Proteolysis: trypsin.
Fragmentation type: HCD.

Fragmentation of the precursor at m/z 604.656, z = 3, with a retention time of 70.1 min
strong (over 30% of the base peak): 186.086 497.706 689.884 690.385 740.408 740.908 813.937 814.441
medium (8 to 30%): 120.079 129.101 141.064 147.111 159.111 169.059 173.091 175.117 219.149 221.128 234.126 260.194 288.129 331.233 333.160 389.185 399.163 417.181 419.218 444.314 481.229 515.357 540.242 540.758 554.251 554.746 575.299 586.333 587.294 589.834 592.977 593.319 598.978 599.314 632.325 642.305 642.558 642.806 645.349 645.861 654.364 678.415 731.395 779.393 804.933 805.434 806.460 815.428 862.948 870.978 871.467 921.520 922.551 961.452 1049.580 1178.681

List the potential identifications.
ANFTAEEKDKYALALK [0.99]

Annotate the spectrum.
{"814.441": "y14++ iso1", "740.908": "y13++ iso1", "740.408": "y13++", "813.937": "y14++", "690.385": "y12++ iso1", "186.086": "b2+", "689.884": "y12++", "169.059": "b2-NH3+", "120.079": "Imm-F", "147.111": "y1+", "599.314": "p-NH3+++ iso1", "129.101": "y1-H2O+", "260.194": "y2+", "654.364": "y11++", "678.415": "y6+", "331.233": "y3+", "589.834": "y10++", "870.978": "y15++", "515.357": "y5+", "598.978": "p-NH3+++", "645.861": "y11-NH3++", "645.349": "y11-H2O++", "444.314": "y4+", "805.434": "y14-NH3++", "731.395": "y13-H2O++", "333.160": "b3+", "804.933": "y14-H2O++", "417.181": "b4-NH3+", "173.091": "internal TA", "1178.681": "y10+"}

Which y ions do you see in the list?
y1, y2, y3, y4, y5, y6, y10, y11, y12, y13, y14 and y15.